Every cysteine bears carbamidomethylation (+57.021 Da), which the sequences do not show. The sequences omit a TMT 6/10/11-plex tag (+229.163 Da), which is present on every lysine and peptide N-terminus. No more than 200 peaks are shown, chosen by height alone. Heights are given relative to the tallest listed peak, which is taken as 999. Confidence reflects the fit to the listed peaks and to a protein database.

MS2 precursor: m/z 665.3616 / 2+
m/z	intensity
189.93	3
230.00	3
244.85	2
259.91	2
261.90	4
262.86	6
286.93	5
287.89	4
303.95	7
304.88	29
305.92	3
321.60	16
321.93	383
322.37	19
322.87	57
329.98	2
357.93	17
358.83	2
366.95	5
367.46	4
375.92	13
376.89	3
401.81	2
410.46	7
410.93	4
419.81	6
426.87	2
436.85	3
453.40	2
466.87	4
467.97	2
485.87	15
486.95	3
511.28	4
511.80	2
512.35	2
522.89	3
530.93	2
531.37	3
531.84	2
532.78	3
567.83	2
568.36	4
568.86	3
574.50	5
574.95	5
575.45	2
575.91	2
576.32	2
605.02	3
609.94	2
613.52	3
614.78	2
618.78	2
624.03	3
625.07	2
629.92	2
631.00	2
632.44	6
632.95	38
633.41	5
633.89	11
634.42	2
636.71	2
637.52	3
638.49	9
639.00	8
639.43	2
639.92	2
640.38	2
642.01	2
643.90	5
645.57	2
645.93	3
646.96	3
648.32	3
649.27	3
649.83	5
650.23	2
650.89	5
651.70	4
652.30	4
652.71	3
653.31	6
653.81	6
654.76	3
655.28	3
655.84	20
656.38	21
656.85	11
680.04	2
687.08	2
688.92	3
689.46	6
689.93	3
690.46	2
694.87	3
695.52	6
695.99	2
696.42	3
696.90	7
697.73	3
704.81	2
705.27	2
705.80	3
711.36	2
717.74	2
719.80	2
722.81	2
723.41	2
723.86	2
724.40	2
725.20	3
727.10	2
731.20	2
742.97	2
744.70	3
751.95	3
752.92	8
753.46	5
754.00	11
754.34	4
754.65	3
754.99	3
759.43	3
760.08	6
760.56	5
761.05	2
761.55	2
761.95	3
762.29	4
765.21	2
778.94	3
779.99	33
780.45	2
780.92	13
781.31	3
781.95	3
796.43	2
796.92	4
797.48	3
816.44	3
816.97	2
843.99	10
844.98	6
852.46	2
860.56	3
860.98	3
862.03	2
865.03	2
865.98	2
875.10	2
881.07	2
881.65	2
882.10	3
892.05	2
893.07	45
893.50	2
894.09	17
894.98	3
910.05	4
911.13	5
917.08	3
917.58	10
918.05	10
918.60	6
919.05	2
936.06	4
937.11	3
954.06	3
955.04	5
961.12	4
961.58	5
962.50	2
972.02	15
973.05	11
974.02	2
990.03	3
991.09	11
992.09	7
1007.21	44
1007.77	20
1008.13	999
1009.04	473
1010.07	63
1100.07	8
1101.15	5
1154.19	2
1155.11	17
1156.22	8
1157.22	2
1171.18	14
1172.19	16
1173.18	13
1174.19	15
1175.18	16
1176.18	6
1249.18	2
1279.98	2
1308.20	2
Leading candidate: QQFFIDFR, good
Modifications: only the fixed ones
Formula: C61[13C]4H93N14[15N]O15
Theoretical neutral mass: 1328.7080 Da
Share of listed intensity explained: 65%
Backbone bonds with an ion: 4 of 7
Protein match: Inhibin beta B chain (INHBB, P09529)
Position in protein: 306-313
Species: Homo sapiens
Residues whose order the peaks leave open: Q1-F3, F7-R8
Ions assigned: 304.88 is y2-NH3, 321.93 is y2, 632.95 is b3, 779.99 is b4, 893.07 is b5, 1008.13 is b6, 1009.04 is b6+i

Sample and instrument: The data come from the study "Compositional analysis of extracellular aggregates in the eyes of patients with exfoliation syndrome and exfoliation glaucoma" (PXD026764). The biological source of the sample is Homo sapiens. Experimental condition: material: lens capsule; fraction: 29% acetonitrile elution step. Cleaved with trypsin. Spectra from Orbitrap Fusion, fragmentation method CID. Fragment tolerance: 0.5 m/z.